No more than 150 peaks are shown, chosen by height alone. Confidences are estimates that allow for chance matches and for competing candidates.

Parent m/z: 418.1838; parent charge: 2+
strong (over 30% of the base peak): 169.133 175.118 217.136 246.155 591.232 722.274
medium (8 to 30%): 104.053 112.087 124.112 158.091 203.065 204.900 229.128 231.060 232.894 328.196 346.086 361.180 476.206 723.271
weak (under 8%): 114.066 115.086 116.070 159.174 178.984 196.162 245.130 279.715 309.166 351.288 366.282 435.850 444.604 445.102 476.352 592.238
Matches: {"IMDDDAR": "99%"}
Modified residues: none
Molecular formula: C32H54N10O14S
Monoisotopic mass: 834.3542 Da
Precursor mass error: -1.3 ppm
Share of listed intensity explained: 68%
Cleavages seen: 6 of 6
Observed mass: 834.353 Da
Stretches of unproven order: none
Assigned peaks: y(2)+ at 246.155 | y(5)+ at 591.232 | y(6)+ at 722.274 | y(1)+ at 175.118 | a(2)+ at 217.136 | immonium M at 104.053 | y(1)-NH3+ at 158.091 | y(6)+ iso1 at 723.271 | y(2)-NH3+ at 229.128 | int DDD at 346.086 | int DD-CO at 203.065 | int DD at 231.060 | y(3)+ at 361.180 | immonium R-NH3 at 112.087 | y(4)+ at 476.206 | y(5)+ iso1 at 592.238 | b(2)+ at 245.130

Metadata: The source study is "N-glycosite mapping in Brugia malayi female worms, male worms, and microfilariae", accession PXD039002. The sample material stems from Brugia malayi. The study maps N-linked glycosylation sites across the proteome of the filarial parasite Brugia malayi at three host stages: adult female worms, adult male worms and microfilariae. Tryptic peptides were deglycosylated with PNGase F in 18O water, either without enrichment (total) or after Fbs1-GYR enrichment of N-glycopeptides. Each stage sample was a pooled lysate analysed in technical triplicate. Digestion protease: trypsin. Measured on Q Exactive.